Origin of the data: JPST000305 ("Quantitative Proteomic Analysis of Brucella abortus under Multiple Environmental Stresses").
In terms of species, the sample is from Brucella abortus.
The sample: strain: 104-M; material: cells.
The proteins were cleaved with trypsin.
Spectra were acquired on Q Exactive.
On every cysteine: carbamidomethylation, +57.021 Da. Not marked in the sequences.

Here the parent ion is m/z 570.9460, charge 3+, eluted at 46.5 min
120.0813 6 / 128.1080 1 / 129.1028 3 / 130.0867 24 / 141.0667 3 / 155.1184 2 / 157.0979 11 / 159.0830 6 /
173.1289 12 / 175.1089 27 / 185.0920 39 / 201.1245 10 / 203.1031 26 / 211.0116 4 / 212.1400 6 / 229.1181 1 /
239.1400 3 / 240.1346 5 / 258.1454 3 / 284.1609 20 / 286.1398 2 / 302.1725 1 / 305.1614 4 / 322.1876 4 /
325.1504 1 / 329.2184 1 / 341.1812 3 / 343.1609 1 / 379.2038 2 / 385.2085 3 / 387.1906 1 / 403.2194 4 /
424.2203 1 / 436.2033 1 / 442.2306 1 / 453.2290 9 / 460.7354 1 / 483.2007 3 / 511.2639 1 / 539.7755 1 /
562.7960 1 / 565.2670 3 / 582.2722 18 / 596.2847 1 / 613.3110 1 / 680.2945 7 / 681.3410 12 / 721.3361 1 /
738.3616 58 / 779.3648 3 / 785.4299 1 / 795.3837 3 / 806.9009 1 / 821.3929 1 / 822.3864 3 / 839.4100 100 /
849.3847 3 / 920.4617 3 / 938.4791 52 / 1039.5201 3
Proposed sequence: QYHAIFTAVDGETMK
How sure: 0.90
Also possible: none in contention
Chemical formula: C76H115N19O24S; Precursor error: +4.6 ppm; Share of listed intensity explained: 10%; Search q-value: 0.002; Protein match: Nitrous-oxide reductase (nosZ, Q576Z2); Organism: Brucella abortus; Neutral mass: 1709.816 Da
Annotation: 130.0867 y1-NH3, 680.2945 y6, 120.0813 imm(F), 129.1028 y1-H2O, 565.2670 y5, 483.2007 b4-NH3, 779.3648 y7, 379.2038 y3, 613.3110 b5, 596.2847 b5-NH3